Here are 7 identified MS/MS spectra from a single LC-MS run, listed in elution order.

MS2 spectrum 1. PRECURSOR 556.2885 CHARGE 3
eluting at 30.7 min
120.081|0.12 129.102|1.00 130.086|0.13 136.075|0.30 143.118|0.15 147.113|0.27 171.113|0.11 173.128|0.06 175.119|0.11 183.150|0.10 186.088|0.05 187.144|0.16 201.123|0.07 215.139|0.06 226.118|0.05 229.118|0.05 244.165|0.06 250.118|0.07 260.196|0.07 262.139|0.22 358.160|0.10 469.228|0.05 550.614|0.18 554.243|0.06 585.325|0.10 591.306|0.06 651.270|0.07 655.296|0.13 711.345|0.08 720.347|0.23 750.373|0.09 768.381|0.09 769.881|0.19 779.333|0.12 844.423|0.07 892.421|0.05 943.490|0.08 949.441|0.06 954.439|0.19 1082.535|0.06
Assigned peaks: 129.102 is y1-H2O, 130.086 is y1-NH3, 136.075 is Imm-Y, 147.113 is y1, 187.144 is int(LT-CO), 201.123 is int(VE-CO), 215.139 is int(LT), 229.118 is int(VE), 262.139 is y2, 358.160 is int(VEE), 469.228 is b4-NH3, 550.614 is parent-NH3^3, 554.243 is y4, 585.325 is b5, 591.306 is y10^2, 655.296 is y5, 711.345 is y12-H2O^2, 720.347 is y12^2, 750.373 is y6-H2O, 768.381 is y6, 769.881 is y13^2, 954.439 is y8, 1082.535 is y9
Interpretation: KVEEVKGELTYEDK
Match confidence: very strong
Chemical formula: C73H119N17O27; Precursor error: -1.5 ppm

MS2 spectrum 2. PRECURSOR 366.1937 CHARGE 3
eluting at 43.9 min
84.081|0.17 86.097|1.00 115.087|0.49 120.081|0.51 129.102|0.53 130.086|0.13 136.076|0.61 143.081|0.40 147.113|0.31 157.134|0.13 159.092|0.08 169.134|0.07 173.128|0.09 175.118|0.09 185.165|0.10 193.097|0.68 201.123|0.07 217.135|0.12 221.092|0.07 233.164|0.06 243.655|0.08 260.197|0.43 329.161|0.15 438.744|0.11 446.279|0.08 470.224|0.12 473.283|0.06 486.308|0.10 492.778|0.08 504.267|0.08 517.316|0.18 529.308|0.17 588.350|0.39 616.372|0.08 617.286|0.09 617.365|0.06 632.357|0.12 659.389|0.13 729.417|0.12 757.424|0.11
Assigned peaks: 84.081 is Imm-K-NH3, 86.097 is Imm-L/I, 120.081 is Imm-F, 129.102 is y1-H2O, 130.086 is y1-NH3, 136.076 is Imm-Y, 147.113 is y1, 193.097 is a2, 221.092 is b2, 260.197 is y2, 438.744 is y7^2, 470.224 is int(PKED), 504.267 is y4, 632.357 is y5, 729.417 is y6
Interpretation: GYFPKEDLK
Match confidence: very strong
Chemical formula: C52H77N11O15; Precursor error: -0.7 ppm

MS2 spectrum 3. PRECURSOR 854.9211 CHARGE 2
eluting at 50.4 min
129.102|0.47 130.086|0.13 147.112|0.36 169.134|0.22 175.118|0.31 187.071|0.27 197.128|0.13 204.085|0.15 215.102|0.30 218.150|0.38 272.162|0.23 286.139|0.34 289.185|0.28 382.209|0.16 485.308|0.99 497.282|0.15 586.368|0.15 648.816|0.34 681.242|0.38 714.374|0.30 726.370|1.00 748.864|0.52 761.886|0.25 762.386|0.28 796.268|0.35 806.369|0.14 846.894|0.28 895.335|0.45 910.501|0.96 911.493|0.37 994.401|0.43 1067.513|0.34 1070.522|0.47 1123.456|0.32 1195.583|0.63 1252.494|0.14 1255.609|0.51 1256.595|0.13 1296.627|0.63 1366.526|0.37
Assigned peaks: 129.102 is y1-H2O, 130.086 is y1-NH3, 147.112 is y1, 169.134 is int(PV-CO), 187.071 is b2, 197.128 is int(PV), 218.150 is y2, 272.162 is y3-NH3, 289.185 is y3, 382.209 is int(PVGQ), 485.308 is y5, 714.374 is y8, 726.370 is y15^2, 761.886 is y16^2, 762.386 is y16^2+i, 910.501 is y10, 1070.522 is y11, 1255.609 is y13
Interpretation: GEAPVGQC(cam)PVGGDPVAAK
Match confidence: very strong
Chemical formula: C72H117N21O25S; Precursor error: +1.5 ppm

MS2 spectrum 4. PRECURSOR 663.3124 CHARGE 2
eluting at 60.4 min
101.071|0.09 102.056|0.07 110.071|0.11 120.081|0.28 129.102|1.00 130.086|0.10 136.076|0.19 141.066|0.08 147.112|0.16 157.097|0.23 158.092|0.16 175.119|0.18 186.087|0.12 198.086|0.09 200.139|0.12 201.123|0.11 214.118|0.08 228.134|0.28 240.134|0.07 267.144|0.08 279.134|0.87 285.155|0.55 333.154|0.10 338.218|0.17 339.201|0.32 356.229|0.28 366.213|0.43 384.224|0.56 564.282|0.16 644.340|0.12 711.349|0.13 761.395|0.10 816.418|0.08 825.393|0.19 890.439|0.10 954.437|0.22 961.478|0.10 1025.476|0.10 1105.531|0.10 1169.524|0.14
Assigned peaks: 102.056 is Imm-E, 120.081 is Imm-F, 129.102 is a2, 157.097 is b2, 158.092 is y1-NH3, 175.119 is y1, 214.118 is b3, 564.282 is y4, 711.349 is y5, 761.395 is y6-CH4SO, 825.393 is y6, 890.439 is y7-CH4SO, 954.437 is y7, 961.478 is y8-CH4SO, 1025.476 is y8, 1105.531 is y10-CH4SO, 1169.524 is y10
Interpretation: GVGSAENFEM(ox)LR
Match confidence: very strong
Chemical formula: C55H88N16O20S; Precursor error: +1.6 ppm

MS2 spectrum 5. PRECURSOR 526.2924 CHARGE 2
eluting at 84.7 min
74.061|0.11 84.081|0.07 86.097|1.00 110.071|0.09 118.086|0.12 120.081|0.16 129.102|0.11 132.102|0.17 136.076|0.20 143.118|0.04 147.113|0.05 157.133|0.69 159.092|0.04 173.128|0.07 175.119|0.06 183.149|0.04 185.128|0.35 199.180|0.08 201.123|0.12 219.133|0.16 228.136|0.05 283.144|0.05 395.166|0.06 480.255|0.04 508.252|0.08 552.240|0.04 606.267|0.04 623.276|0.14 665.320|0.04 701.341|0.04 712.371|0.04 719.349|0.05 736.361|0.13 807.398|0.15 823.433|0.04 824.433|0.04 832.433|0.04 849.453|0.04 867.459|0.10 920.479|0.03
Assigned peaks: 86.097 is Imm-L/I, 110.071 is Imm-H, 132.102 is y1, 157.133 is a2, 185.128 is b2, 395.166 is int(AGEH), 807.398 is b8, 849.453 is y8-H2O, 867.459 is y8, 920.479 is b9
Interpretation: ALAGEHIDIL
Match confidence: strong
Chemical formula: C47H78N12O15; Precursor error: -0.7 ppm

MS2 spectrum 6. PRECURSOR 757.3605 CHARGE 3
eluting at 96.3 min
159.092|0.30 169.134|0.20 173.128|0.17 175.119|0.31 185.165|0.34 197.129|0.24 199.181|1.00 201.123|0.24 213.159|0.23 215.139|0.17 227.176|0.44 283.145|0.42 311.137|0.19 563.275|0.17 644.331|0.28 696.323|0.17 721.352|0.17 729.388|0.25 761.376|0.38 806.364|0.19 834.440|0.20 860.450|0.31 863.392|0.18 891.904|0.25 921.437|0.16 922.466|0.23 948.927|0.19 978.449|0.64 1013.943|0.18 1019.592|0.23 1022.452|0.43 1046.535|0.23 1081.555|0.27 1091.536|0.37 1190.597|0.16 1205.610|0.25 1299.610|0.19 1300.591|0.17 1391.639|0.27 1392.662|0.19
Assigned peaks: 159.092 is Imm-W, 175.119 is y1, 199.181 is a2, 227.176 is b2, 696.323 is y11^2, 761.376 is y6, 806.364 is y13^2, 860.450 is y7, 863.392 is y14^2, 891.904 is y15^2, 948.927 is y16^2, 1013.943 is y17-NH3^2, 1022.452 is y17^2, 1046.535 is y8, 1391.639 is y11
Interpretation: IIFNGNGYTDEWVEEAEKR
Match confidence: very strong
Chemical formula: C101H148N26O34; Precursor error: -2.4 ppm

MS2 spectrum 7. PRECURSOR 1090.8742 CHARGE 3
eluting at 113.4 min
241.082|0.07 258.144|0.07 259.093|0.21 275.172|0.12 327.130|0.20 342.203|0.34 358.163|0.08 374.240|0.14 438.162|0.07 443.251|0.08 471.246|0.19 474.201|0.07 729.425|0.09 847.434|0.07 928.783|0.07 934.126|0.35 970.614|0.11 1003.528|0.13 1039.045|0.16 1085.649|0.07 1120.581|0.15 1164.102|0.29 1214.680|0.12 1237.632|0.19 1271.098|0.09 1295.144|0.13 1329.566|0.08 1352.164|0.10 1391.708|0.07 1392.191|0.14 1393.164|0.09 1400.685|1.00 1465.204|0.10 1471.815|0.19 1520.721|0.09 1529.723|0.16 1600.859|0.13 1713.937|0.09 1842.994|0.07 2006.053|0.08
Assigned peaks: 241.082 is int(EE-H2O), 258.144 is y2-NH3, 259.093 is int(EE), 275.172 is y2, 327.130 is int(PND), 342.203 is b3, 358.163 is int(VEE), 374.240 is y3, 443.251 is a4, 471.246 is b4, 474.201 is int(PNDF), 729.425 is y6, 970.614 is y8, 1003.528 is y17^2, 1039.045 is y18^2, 1085.649 is y9, 1120.581 is y19^2, 1164.102 is y20^2, 1214.680 is y10, 1237.632 is y21^2, 1295.144 is y22^2, 1352.164 is y23^2, 1392.191 is y24-NH3^2, 1400.685 is y24^2, 1465.204 is y25^2, 1471.815 is y13, 1520.721 is y26-H2O^2, 1529.723 is y26^2, 1600.859 is y14, 1713.937 is y15, 1842.994 is y16, 2006.053 is y17
Interpretation: LVEEPNDFSYAYELEGSIEDKLNQIVQK
Match confidence: very strong
Chemical formula: C146H224N34O51; Precursor error: +0.9 ppm

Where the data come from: Digestion of the proteins employed trypsin.